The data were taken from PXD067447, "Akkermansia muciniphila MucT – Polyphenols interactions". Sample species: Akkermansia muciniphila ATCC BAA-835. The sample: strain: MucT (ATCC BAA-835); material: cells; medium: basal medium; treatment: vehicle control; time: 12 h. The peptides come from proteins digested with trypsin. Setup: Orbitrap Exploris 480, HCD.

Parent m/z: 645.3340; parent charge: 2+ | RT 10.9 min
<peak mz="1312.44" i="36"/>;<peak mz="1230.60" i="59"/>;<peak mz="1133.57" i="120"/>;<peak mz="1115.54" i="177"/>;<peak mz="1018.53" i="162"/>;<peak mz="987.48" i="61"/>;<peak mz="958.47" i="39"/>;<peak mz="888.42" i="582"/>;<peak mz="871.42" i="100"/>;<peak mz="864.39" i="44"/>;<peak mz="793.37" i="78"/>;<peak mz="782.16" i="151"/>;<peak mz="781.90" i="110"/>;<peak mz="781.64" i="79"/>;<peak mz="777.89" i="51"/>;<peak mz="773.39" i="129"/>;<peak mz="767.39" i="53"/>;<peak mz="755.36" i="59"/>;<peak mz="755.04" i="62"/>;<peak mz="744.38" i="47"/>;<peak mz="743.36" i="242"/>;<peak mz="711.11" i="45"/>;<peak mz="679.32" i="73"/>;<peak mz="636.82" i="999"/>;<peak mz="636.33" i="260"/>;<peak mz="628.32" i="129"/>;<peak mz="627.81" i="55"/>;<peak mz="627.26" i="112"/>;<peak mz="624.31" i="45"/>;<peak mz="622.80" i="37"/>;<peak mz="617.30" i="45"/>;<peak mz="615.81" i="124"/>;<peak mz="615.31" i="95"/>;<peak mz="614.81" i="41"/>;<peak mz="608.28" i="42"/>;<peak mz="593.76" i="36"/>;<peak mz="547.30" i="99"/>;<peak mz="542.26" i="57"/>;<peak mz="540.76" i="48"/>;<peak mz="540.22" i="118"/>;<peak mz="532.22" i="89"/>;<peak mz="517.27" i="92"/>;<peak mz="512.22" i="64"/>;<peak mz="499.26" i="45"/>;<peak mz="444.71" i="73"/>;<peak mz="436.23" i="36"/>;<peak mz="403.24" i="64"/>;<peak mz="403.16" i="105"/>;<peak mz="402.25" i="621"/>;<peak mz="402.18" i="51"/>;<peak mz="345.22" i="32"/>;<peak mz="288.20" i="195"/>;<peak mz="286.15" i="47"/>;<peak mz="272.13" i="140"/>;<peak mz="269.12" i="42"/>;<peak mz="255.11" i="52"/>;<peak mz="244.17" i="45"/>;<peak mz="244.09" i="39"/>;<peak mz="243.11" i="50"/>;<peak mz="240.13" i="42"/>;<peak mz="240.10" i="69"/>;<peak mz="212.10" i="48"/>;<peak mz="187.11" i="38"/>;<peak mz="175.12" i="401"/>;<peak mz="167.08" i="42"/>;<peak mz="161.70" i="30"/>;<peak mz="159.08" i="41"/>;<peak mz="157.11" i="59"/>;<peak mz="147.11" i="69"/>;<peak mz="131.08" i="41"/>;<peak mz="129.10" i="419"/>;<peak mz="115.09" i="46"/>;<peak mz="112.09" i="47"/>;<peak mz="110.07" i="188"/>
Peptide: RDFKPEDVQR
Probability correct: 0.99
PTMs: none
Formula: C55H88N18O18
Mass error: +0.8 ppm
Share of listed intensity explained: 55%
Bonds covered: 8 of 9
Source protein: Nitroreductase (Amuc_1440, B2UKY9)
Protein positions: 88-97
Precursor neutral mass: 1288.653 Da
Matched peaks: 112.09 = Imm-R-NH3 | 157.11 = y1-H2O | 175.12 = y1 | 255.11 = b2-NH3 | 272.13 = b2 | 286.15 = y2-NH3 | 402.18 = b3-NH3 | 402.25 = y3 | 436.23 = y7^2+ | 444.71 = b7^2+ | 499.26 = y4-H2O | 517.27 = y4 | 547.30 = b4 | 628.32 = y5-H2O | 636.33 = prec-H2O^2+ | 636.82 = prec-NH3^2+ | 743.36 = y6 | 773.39 = b6 | 888.42 = b7 | 987.48 = b8 | 1018.53 = y8 | 1115.54 = b9 | 1133.57 = y9